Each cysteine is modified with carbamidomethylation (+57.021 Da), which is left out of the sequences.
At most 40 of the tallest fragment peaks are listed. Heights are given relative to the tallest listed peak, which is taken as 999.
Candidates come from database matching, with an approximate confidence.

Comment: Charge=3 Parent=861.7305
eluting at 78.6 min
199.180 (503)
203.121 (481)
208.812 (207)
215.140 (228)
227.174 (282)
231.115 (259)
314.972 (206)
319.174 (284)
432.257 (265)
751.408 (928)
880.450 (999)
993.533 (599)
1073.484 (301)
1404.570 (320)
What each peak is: a(2)+ 203.121; b(2)+ 231.115; y(3)+ 319.174; y(4)+ 432.257; y(7)+ 751.408; y(8)+ 880.450; y(9)+ 993.533
Candidate: VMEMLSEHTCEGWLEGYVLSGR (prob. 90%)
Modifications: only the fixed ones
Molecular formula: C111H171N29O36S3
Precursor mass error: +3.6 ppm
Matched intensity: 65%
Backbone bonds with an ion: 6 of 21
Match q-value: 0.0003
Species: Aspergillus brasiliensis
Observed mass: 2582.170 Da
Order not fixed by the main ion series: V1-M2, E3-W13, G16-V18, S20-R22

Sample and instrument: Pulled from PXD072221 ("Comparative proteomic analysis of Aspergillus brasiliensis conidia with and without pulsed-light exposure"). Sample source (organism): Aspergillus brasiliensis CBS 101740. Sample details: strain: CBS 101740; material: conidia; treatment: untreated control; dose: 0 J/cm2. Protein cleavage by trypsin. MS/MS acquired on Q Exactive HF.